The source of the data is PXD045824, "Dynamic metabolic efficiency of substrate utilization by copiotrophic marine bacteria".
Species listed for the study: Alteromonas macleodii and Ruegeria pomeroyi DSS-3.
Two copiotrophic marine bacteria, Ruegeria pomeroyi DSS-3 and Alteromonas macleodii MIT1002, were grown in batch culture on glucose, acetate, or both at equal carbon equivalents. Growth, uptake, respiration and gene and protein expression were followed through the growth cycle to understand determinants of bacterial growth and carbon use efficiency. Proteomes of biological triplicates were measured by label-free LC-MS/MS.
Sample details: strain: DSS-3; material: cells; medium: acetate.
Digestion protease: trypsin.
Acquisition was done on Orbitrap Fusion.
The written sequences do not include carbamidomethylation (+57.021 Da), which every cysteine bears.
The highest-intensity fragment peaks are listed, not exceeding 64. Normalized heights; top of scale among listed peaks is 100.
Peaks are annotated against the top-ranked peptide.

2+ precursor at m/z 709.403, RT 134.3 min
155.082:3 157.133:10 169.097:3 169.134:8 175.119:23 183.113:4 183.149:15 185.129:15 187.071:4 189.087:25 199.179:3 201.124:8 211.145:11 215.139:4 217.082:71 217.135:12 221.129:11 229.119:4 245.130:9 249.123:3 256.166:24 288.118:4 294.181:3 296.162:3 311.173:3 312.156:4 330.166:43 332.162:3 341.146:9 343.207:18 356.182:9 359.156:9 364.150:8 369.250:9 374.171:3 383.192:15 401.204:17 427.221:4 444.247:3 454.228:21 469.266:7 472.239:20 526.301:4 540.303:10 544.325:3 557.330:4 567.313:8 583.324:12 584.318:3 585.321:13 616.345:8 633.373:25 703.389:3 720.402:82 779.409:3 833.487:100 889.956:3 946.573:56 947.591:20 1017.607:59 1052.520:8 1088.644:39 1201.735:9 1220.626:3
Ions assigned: 175.119 is y1 +R, 633.373 is y5, 720.402 is y6 +S, 833.487 is y7 +I, 946.573 is y8 +L, 1017.607 is y9 +A, 1088.644 is y10 +A, 1201.735 is y11 +L, 217.082 is b2 +SE, 330.166 is b3 +L, 401.204 is b4 +A, 472.239 is b5 +A, 585.321 is b6 +L, 616.345 is y5-NH3, 312.156 is b3-H2O, 383.192 is b4-H2O, 454.228 is b5-H2O, 567.313 is b6-H2O, 189.087 is a2, 444.247 is a5, 557.330 is a6, 157.133 is internal LA-CO, 183.113 is internal IS-H2O, 185.129 is internal LA, 201.124 is internal IS, 215.139 is internal LT, 217.135 is internal PF-CO, 245.130 is internal PF, 256.166 is internal LAA, 332.162 is internal SPF, 369.250 is internal LAAL
Proposed peptides: {"SELAALISPFLTR": 0.99}
Mods: none; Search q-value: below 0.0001; Protein: Helicase ATP-binding domain-containing protein (SPO1233, Q5LU25); Position in protein: 495-507; Species: Ruegeria pomeroyi; Residues the ladder does not order: S1-E2, P9-T12